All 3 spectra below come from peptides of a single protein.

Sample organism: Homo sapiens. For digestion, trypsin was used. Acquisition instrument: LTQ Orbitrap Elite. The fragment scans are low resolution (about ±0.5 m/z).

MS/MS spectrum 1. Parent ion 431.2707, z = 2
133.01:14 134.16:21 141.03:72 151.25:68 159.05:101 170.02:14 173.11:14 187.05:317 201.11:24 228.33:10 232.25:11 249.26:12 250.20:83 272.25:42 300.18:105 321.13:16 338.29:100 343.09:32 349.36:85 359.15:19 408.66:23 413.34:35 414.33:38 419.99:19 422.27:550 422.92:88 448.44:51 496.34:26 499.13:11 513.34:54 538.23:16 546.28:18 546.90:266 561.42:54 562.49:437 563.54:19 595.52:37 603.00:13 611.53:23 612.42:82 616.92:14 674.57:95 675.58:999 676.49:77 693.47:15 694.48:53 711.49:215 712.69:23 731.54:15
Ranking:
  GEINVVVK(+4.03), 99%
Explained peaks:
675.58: y6
422.27: prec-H2O++
562.49: y5
187.05: b2
711.49: b7
300.18: b3
159.05: a2
338.29: y6++
349.36: y3
250.20: y2
612.42: b6
676.49: y6 M+1
151.25: y1
513.34: b5
694.48: b7-NH3
448.44: y4
272.25: a3
414.33: b4
595.52: b6-NH3
496.34: b5-NH3
712.69: b7 M+1
134.16: y1-NH3
563.54: y5 M+1

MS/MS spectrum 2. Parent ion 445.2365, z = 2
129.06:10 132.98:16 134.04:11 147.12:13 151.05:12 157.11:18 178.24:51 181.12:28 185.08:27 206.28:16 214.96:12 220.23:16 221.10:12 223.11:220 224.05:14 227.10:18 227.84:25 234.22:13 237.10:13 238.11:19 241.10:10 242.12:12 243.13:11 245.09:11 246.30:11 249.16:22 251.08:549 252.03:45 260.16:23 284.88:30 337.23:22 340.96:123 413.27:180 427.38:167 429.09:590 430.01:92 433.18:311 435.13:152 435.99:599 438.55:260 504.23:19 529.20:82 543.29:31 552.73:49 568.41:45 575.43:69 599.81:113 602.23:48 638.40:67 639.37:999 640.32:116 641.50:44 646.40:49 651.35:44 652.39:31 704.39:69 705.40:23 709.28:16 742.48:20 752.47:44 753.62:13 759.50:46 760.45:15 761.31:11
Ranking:
  HLPVM(+15.99)DR(+6.02), 90%
Explained peaks:
639.37: y5
435.99: prec-H2O++
251.08: b2
223.11: a2
640.32: y5 M+1
752.47: y6
181.12: y1
753.62: y6 M+1

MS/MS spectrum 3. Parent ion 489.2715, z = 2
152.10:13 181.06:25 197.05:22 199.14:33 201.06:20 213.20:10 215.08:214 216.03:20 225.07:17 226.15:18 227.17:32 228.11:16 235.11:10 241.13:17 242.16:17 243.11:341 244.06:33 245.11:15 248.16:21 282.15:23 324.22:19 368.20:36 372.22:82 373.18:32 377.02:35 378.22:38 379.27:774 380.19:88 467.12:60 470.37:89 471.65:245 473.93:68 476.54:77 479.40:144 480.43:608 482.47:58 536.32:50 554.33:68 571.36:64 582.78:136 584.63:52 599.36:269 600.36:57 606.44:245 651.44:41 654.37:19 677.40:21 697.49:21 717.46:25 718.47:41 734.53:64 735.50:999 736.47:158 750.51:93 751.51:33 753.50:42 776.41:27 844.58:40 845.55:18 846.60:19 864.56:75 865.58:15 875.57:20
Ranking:
  LEENLPTR(+6.02), 99%
Explained peaks:
735.50: y6
379.27: y3
480.43: prec-H2O++
243.11: b2
599.36: b5
606.44: y5
215.08: a2
736.47: y6 M+1
380.19: y3 M+1
372.22: b3
864.56: y7
571.36: a5
600.36: b5 M+1
718.47: y6-NH3
181.06: y1
717.46: y6-H2O
282.15: y2
865.58: y7 M+1

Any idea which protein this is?
C2 domain-containing protein 5 (C2CD5, Q86YS7).

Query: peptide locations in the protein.
HLPVMDR (14-20), GEINVVVK (120-127), LEENLPTR (454-461).

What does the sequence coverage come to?
They cover 23 of 1000 residues (2%).